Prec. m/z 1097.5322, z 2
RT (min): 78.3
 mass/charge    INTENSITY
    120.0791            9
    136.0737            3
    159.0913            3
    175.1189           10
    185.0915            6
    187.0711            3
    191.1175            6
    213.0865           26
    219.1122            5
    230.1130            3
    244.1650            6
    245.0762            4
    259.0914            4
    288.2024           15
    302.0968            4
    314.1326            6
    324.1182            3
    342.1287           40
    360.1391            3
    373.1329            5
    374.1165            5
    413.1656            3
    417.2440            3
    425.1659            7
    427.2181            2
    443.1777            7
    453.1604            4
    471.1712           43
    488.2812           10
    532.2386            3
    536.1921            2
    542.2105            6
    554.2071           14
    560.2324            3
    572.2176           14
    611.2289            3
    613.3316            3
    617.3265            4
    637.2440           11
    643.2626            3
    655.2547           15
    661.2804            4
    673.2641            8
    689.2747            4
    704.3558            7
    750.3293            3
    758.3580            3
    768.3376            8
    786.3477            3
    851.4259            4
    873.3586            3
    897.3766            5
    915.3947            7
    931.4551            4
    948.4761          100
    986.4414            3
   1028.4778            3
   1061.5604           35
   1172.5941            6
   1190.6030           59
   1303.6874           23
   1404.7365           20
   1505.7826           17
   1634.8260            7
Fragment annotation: y1+ at 175.12, y2+ at 288.20, y3+ at 417.24, y4+ at 488.28, y5+ at 617.33, y6+ at 704.36, y7+ at 851.43, y8+ at 948.48, y9+ at 1061.56, y10+ at 1190.60, y11+ at 1303.69, y12+ at 1404.74, y13+ at 1505.78, y14+ at 1634.83, b2+ at 219.11, b5+ at 560.23, b6+ at 689.27, y8-NH3+ at 931.46, y10-H2O+ at 1172.59, b8-H2O+ at 873.36, b9-H2O+ at 986.44, a2+ at 191.12, a5+ at 532.24, a6+ at 661.28, internal-PD-CO at 185.09, internal-PD at 213.09, internal-DE at 245.08, internal-EE at 259.09, internal-PDE-H2O at 324.12, internal-PDE at 342.13, internal-EET at 360.14, internal-DEE at 374.12, internal-APDE at 413.17, internal-PDEE at 471.17, internal-PDEET at 572.22, internal-PDEETT at 673.26, immonium F at 120.08
Candidate sequences: {"FAPDEETTIELPFSEAELR": "99%"}
PTMs: none | Theoretical neutral mass: 2193.0477 Da | Error: +1.0 ppm | Backbone bonds with an ion: 15 of 18 | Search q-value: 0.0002 | Protein: FACT complex subunit Ssrp1 (Ssrp, Q05344) | Protein's organism: Drosophila melanogaster | Specificity: one end was not made by the enzyme | Residues the ladder does not order: F1-A2, P3-E5

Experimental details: The sample is from Drosophila melanogaster. Proteins were cut into peptides with trypsin. The measurements used Q Exactive as the mass spectrometer and HCD for fragmentation.